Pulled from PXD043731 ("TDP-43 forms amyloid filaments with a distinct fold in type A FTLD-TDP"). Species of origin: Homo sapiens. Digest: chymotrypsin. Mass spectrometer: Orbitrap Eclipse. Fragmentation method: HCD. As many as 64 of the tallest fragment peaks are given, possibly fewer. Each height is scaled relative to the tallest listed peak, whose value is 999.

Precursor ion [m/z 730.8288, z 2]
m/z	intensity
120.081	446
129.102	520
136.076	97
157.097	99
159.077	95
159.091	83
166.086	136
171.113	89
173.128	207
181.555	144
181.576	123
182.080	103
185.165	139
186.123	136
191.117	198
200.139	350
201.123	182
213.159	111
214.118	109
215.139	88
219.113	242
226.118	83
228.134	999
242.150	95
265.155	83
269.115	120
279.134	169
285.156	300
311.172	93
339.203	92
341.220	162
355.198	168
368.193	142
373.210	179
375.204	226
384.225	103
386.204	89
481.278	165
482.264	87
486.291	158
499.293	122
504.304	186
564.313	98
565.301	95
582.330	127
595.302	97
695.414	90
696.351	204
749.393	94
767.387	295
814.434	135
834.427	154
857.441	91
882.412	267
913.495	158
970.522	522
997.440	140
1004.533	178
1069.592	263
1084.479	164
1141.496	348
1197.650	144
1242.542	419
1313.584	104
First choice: FATGSDDATC(+57.02)RLF, near certain, 99%
PTMs: carbamidomethylation on C10; Precursor error: +2.0 ppm; Bond coverage: 10 of 12; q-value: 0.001; Observed mass: 1459.643 Da
Fragment assignments:
120.081	446	imm F
129.102	520	unassigned
136.076	97	unassigned
157.097	99	unassigned
159.077	95	unassigned
159.091	83	unassigned
166.086	136	y1
171.113	89	unassigned
173.128	207	unassigned
181.555	144	unassigned
181.576	123	unassigned
182.080	103	unassigned
185.165	139	unassigned
186.123	136	unassigned
191.117	198	a2
200.139	350	unassigned
201.123	182	unassigned
213.159	111	unassigned
214.118	109	unassigned
215.139	88	unassigned
219.113	242	b2
226.118	83	unassigned
228.134	999	unassigned
242.150	95	unassigned
265.155	83	unassigned
269.115	120	unassigned
279.134	169	unassigned
285.156	300	unassigned
311.172	93	unassigned
339.203	92	unassigned
341.220	162	unassigned
355.198	168	unassigned
368.193	142	unassigned
373.210	179	unassigned
375.204	226	unassigned
384.225	103	unassigned
386.204	89	unassigned
481.278	165	unassigned
482.264	87	unassigned
486.291	158	unassigned
499.293	122	unassigned
504.304	186	unassigned
564.313	98	unassigned
565.301	95	unassigned
582.330	127	unassigned
595.302	97	y4
695.414	90	unassigned
696.351	204	y5
749.393	94	unassigned
767.387	295	y6
814.434	135	unassigned
834.427	154	unassigned
857.441	91	unassigned
882.412	267	y7
913.495	158	unassigned
970.522	522	unassigned
997.440	140	y8
1004.533	178	unassigned
1069.592	263	unassigned
1084.479	164	y9
1141.496	348	y10
1197.650	144	unassigned
1242.542	419	y11
1313.584	104	y12